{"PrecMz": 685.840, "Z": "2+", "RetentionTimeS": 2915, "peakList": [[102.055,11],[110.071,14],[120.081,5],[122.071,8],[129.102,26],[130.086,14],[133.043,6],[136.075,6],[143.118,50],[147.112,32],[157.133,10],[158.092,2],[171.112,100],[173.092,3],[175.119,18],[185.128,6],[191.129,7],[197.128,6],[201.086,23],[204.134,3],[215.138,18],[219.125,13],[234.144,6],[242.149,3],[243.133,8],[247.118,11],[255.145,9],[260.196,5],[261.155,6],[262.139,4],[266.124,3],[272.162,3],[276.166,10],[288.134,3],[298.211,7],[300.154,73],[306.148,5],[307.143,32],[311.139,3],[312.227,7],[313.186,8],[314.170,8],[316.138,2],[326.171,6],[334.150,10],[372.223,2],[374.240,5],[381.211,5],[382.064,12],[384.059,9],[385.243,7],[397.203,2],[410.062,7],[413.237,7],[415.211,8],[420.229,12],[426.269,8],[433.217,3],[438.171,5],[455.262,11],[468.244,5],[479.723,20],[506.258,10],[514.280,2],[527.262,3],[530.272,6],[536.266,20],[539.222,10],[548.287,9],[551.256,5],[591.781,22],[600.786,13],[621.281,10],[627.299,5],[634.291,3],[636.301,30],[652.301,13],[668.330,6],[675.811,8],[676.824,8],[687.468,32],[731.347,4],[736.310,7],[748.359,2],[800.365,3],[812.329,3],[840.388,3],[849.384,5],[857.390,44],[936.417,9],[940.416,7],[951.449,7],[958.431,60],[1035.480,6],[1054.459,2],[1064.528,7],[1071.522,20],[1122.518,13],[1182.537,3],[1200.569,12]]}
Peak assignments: immonium E = 102.06; immonium H = 110.07; y1-H2O = 129.10; y1-NH3 = 130.09; immonium C(cam) = 133.04; a2 = 143.12; y1 = 147.11; b2 = 171.11; int. AE-CO = 173.09; int. LT-H2O = 197.13; int. AE = 201.09; int. LT = 215.14; int. QL = 242.15; int. EL = 243.13; int. HQ = 266.12; a3 = 272.16; b3 = 300.15; y2 = 307.14; int. AEL = 314.17; a4 = 385.24; b4 = 413.24; y3 = 420.23; int. GDHQ = 438.17; y8^2 = 479.72; b5 = 514.28; y9-H2O^2 = 527.26; y4-H2O = 530.27; y9^2 = 536.27; y4 = 548.29; y10-H2O^2 = 591.78; y10^2 = 600.79; y11-H2O^2 = 627.30; y11^2 = 636.30; b7-H2O = 668.33; parent-H2O^2 = 676.82; y6 = 800.37; y7 = 857.39; y8-H2O = 940.42; b9 = 951.45; y8 = 958.43; b10 = 1064.53; y9 = 1071.52; y10-H2O = 1182.54; y10 = 1200.57
Possible sequences:
1) VAELTGDHQLC[+57.0215]K [confident, 99%]
Chemical formula: C57H95N17O20S
Theoretical neutral mass: 1369.6660 Da
Measured neutral mass: 1369.665 Da
Residues the ladder does not order: D7-H8

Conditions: The material is from Homo sapiens. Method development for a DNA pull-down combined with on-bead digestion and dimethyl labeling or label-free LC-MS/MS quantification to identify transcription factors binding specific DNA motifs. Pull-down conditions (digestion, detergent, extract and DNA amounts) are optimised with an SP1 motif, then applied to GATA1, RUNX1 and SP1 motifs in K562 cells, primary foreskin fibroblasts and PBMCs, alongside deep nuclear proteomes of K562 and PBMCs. Experimental condition: strain: K562; treatment: none (nuclear proteome); extract: nuclear extract, FASP digest; method: label-free, SAX fractionation; fraction: SAX pH 11. The spectra were recorded with HCD fragmentation.